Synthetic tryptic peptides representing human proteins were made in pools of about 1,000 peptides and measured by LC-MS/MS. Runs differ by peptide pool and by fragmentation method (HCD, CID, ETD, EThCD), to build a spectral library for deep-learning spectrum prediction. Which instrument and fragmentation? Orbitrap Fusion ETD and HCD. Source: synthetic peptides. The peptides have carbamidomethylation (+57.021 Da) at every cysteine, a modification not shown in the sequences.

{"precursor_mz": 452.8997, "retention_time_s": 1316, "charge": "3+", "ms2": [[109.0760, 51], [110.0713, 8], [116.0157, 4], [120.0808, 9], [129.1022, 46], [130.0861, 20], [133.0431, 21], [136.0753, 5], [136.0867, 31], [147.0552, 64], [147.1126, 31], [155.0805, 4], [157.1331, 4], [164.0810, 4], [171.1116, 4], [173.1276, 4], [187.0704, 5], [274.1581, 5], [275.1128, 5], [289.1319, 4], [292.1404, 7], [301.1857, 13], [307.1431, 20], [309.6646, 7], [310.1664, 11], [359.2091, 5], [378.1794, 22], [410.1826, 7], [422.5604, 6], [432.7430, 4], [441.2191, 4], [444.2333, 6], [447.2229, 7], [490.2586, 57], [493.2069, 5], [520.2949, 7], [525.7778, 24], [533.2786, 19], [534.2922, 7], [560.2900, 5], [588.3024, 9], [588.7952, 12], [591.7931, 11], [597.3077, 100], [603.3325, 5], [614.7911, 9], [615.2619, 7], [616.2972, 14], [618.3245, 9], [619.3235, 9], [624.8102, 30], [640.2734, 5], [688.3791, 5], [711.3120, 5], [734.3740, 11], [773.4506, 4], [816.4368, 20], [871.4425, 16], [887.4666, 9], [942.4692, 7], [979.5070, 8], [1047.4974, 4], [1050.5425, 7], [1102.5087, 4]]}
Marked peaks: 110.0713 [immonium H] | 120.0808 [immonium F] | 129.1022 [y1-H2O] | 130.0861 [y1-NH3] | 133.0431 [immonium C(cam)] | 136.0867 [a1] | 147.1126 [y1] | 164.0810 [b1] | 171.1116 [internal VA] | 187.0704 [internal DA] | 274.1581 [b4 2+] | 275.1128 [b2-NH3] | 289.1319 [y2-H2O] | 292.1404 [b2] | 307.1431 [y2] | 359.2091 [b6 2+] | 378.1794 [y3] | 432.7430 [b7 2+] | 447.2229 [p-NH3 3+] | 490.2586 [b8 2+] | 493.2069 [y4] | 525.7778 [b9 2+] | 533.2786 [y9 2+] | 588.3024 [y10-H2O 2+] | 588.7952 [y10-NH3 2+] | 597.3077 [y10 2+] | 640.2734 [y5] | 711.3120 [y6] | 979.5070 [b8] | 1050.5425 [b9]
Rank 1: (+26)-HQVRVAFDACK (confidence 80%)
Neutral mass: 1355.677 Da